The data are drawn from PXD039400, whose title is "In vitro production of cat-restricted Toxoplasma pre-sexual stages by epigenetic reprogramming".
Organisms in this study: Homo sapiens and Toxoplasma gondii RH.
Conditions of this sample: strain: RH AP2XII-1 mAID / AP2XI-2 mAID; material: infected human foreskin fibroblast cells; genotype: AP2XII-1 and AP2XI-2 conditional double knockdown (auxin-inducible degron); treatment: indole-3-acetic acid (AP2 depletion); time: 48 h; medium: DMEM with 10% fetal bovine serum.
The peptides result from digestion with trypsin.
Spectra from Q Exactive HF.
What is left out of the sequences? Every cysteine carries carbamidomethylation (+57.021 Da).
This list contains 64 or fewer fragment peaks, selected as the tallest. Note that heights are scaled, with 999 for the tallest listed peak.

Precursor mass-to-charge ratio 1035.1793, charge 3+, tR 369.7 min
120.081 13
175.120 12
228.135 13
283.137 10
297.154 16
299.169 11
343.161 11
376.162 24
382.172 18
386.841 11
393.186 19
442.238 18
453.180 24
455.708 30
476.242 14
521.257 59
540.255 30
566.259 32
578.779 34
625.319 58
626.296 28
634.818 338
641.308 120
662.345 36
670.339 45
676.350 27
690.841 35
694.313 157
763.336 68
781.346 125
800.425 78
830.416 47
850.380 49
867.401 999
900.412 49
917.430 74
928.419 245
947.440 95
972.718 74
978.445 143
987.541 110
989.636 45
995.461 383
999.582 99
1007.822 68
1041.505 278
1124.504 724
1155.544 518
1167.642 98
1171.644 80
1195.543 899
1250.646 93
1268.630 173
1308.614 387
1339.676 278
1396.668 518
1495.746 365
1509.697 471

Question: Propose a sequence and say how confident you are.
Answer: HAEDLQSFLNLAGVVNSLAEQPETFW(diox)R
Certainty: 90%
Alternatives: n/a

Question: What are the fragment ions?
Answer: imm. F = 120.081 | y1 = 175.120 | internal LN = 228.135 | y2-NH3 = 376.162 | b7-H2O++ = 382.172 | y2 = 393.186 | b4 = 453.180 | b8-H2O++ = 455.708 | b9++ = 521.257 | y3 = 540.255 | b5 = 566.259 | b11-NH3++ = 626.296 | b11++ = 634.818 | y4 = 641.308 | b12++ = 670.339 | b6 = 694.313 | b7-H2O = 763.336 | b7 = 781.346 | y6-NH3 = 850.380 | y6 = 867.401 | b8 = 928.419 | y7-NH3 = 978.445 | y7 = 995.461 | b9 = 1041.505 | y8 = 1124.504 | b10 = 1155.544 | y9 = 1195.543 | b11 = 1268.630 | y10 = 1308.614 | b12 = 1339.676 | b13 = 1396.668 | b14 = 1495.746 | y12 = 1509.697

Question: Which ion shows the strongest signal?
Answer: m/z 867.401 corresponds to y6, i.e. the last 6 residues (PETFWR), charge 1+.

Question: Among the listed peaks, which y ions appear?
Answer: y1, y2, y3, y4, y6, y7, y8, y9, y10 and y12.

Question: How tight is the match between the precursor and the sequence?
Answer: We calculate m/z 1035.1755, so the error is +3.7 ppm.

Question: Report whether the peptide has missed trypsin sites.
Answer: Missed sites: 0.